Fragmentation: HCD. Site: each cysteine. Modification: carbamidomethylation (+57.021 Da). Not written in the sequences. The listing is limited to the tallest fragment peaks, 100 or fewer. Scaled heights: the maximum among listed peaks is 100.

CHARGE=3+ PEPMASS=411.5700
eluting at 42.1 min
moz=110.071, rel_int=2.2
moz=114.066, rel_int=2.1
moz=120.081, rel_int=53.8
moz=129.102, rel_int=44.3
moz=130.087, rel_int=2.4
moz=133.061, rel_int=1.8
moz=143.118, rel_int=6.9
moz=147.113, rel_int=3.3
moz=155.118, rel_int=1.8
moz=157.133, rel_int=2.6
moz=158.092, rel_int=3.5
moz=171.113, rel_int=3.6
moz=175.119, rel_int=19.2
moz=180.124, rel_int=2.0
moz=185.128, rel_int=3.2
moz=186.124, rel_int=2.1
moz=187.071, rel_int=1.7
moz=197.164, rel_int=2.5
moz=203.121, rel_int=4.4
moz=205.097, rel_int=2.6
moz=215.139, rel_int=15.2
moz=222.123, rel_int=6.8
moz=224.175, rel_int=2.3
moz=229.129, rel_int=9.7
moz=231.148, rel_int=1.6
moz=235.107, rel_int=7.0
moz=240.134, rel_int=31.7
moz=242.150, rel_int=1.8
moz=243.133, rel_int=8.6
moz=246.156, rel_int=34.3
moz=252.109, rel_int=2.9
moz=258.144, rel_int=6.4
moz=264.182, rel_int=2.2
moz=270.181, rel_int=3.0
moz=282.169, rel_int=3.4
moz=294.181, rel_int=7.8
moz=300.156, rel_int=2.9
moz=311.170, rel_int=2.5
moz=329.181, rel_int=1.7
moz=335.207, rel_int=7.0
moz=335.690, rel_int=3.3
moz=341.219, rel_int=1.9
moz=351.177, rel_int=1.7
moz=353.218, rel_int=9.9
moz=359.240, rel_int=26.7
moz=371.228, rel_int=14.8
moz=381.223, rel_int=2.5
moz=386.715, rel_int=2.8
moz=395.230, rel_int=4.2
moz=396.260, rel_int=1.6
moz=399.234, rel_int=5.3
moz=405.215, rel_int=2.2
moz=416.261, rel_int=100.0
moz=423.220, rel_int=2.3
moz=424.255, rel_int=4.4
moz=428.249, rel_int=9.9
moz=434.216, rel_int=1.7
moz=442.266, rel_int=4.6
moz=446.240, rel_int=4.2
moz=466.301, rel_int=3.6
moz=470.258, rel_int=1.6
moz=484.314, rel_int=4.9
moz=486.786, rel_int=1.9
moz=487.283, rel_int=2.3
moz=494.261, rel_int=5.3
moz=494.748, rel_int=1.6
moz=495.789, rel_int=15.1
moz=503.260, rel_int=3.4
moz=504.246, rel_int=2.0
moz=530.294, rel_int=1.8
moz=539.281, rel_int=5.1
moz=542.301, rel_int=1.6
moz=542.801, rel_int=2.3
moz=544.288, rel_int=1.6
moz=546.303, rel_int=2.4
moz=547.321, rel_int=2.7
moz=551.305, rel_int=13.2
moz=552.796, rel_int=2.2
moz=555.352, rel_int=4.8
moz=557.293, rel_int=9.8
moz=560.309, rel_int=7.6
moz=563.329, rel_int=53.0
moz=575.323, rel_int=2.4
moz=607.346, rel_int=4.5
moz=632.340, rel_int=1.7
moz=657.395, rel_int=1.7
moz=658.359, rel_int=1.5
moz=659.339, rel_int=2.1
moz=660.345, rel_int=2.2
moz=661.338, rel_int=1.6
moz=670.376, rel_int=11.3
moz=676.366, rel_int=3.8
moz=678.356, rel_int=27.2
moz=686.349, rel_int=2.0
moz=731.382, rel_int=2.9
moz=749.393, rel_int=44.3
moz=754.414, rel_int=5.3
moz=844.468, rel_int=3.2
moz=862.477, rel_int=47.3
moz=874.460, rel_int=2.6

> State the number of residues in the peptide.
Length: 11 residues.

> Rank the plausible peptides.
1. ELKLADFGLAR (high)

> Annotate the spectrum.
y1 = 175.119, y2 = 246.156, y3 = 359.240, y3^2 = 180.124, y4 = 416.261, y5 = 563.329, y5^2 = 282.169, y6 = 678.356, y7 = 749.393, y8 = 862.477, y9^2 = 495.789, b2 = 243.133, b3 = 371.228, b4 = 484.314, b5 = 555.352, b6 = 670.376, b6^2 = 335.690, b8 = 874.460, y1-NH3 = 158.092, y2-NH3 = 229.129, y4-NH3 = 399.234, y5-NH3 = 546.303, y6-H2O = 660.345, y7-H2O = 731.382, y8-H2O = 844.468, y9-H2O^2 = 486.786, b3-H2O = 353.218, b4-H2O = 466.301, a2 = 215.139, int GL-CO = 143.118, int LA-CO = 157.133, int GL = 171.113, int LA = 185.128, int AD = 187.071, int FG = 205.097, int GLA = 242.150, int LAD = 300.156, int KLAD = 428.249, Imm-F = 120.081

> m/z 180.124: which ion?
At m/z 180.124: y3^2, corresponding to the last 3 residues (LAR), charge 2+.

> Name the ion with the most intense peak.
m/z 416.261 is due to y4, that is, the last 4 residues (GLAR), charge 1+.

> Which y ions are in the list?
y1, y2, y3, y4, y5, y6, y7, y8 and y9.

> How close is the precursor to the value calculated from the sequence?
A theoretical m/z of 411.5714 puts the error at -3.5 ppm.